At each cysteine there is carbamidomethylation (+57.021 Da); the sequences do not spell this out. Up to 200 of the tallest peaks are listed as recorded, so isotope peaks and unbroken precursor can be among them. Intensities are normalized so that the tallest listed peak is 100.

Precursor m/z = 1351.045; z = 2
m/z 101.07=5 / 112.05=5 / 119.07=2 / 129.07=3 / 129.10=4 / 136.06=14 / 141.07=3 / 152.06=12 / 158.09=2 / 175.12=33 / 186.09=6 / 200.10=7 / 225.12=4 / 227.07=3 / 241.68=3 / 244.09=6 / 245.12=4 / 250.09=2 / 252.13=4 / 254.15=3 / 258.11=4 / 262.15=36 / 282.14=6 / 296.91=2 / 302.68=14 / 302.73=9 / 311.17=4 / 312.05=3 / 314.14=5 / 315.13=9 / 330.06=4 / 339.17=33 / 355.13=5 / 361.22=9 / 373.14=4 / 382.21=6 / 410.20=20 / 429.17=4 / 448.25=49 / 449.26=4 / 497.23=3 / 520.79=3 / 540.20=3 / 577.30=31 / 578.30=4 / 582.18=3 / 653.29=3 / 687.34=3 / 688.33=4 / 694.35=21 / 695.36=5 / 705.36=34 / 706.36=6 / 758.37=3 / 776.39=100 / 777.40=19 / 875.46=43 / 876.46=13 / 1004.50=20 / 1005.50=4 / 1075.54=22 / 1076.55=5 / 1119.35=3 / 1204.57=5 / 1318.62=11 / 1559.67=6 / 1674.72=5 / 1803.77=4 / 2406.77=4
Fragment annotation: y1 +R = 175.12, y2 +S = 262.15, y3 +V = 361.22, y4 +S = 448.25, y5 +E = 577.30, y6 +Q = 705.36, y7 +A = 776.39, y8 +V = 875.46, y9 +E = 1004.50, y10 +A = 1075.54, y11 +E = 1204.57, y12 +N = 1318.62, y1-NH3 = 158.09, y2-NH3 = 245.12, y6-H2O = 687.34, y6-NH3 = 688.33, y7-H2O = 758.37, y15-H3PO4 = 1559.67, y16-H3PO4 = 1674.72, y17-H3PO4 = 1803.77, b2-H2O = 225.12, b3-H2O = 282.14, b4-H2O = 339.17, b5-H2O = 410.20, b7-H2O = 653.29, int(GA) = 129.07, int(GGA) = 186.09, int(AQ) = 200.10, int(QD) = 244.09, int(QE) = 258.11, int(GGAQ) = 314.14, int(AQD) = 315.13, int(QDE-H2O) = 355.13, int(QDE) = 373.14, immonium Q = 101.07, y4 M+1 = 449.26, y5 M+1 = 578.30, y6 M+1 = 706.36, y7 M+1 = 777.40, y9 M+1 = 1005.50, y10 M+1 = 1076.55
Likeliest peptide: ELGGAQDEEDGS[Phospho]DNEAEVAQESVSR (confidence 0.99)
PTMs: phosphorylation on S12; Calculated monoisotopic mass: 2700.0672 Da; Matched intensity: 79%; Bonds covered: 12 of 24

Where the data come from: Taxonomy: Neurospora crassa. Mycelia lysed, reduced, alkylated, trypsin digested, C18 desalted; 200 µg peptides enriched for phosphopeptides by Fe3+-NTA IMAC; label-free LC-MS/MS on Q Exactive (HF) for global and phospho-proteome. Sample details: strain: FGSC 2489; genotype: wild type; medium: Vogel's salts, pre-grown on 2% sucrose; treatment: glucomannodextrins; dose: 2 mM; time: 2 minute; extract: IMAC phosphopeptide enrichment. Protease for the digest: trypsin.